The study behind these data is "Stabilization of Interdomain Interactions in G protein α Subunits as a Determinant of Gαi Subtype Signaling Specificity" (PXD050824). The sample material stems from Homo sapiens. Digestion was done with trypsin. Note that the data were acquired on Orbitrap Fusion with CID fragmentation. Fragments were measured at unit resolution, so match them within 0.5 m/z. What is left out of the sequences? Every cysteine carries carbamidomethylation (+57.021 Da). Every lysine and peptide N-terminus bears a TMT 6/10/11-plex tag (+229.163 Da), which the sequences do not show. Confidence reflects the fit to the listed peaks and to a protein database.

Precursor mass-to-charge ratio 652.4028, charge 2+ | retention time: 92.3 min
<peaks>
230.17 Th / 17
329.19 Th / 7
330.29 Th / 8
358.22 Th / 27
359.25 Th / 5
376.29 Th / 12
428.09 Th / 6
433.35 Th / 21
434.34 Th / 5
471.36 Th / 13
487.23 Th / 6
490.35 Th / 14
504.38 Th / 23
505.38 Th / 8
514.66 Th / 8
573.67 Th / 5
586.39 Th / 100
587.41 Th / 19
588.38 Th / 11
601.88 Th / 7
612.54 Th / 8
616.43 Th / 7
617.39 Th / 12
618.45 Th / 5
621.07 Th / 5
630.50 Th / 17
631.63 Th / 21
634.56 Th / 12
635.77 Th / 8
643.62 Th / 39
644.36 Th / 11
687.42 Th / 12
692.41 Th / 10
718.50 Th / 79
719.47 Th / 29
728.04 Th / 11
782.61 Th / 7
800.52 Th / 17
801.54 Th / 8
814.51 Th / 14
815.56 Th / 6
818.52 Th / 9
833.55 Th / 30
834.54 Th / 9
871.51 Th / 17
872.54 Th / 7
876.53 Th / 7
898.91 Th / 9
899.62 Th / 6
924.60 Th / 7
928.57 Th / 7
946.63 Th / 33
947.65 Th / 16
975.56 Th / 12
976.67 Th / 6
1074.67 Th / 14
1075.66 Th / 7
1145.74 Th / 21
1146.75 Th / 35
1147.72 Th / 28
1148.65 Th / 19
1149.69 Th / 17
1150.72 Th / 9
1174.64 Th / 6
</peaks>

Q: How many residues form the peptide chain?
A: Length: 8 residues.

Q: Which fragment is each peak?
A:
- y1 +K, 376.29
- y2 +G, 433.35
- y3 +A, 504.38
- y4 +L, 617.39
- y5 +T, 718.50
- y6 +D, 833.55
- y7 +I, 946.63
- b1 +Q, 358.22
- b2 +I, 471.36
- b3 +D, 586.39
- b4 +T, 687.42
- b5 +L, 800.52
- b6 +A, 871.51
- b5-H2O, 782.61
- a1, 330.29
- p-H2O^2, 643.62
- y2 M+1, 434.34
- y3 M+1, 505.38
- b3 M+1, 587.41
- y4 M+1, 618.45
- y5 M+1, 719.47
- b5 M+1, 801.54
- y6 M+1, 834.54
- b6 M+1, 872.54
- y7 M+1, 947.65

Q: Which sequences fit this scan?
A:
#1 QIDTLAGK [99%]

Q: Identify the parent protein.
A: Intermediate conductance calcium-activated potassium channel protein 4 (KCNN4, O15554), residues 395 to 402.

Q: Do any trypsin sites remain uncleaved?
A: No, none.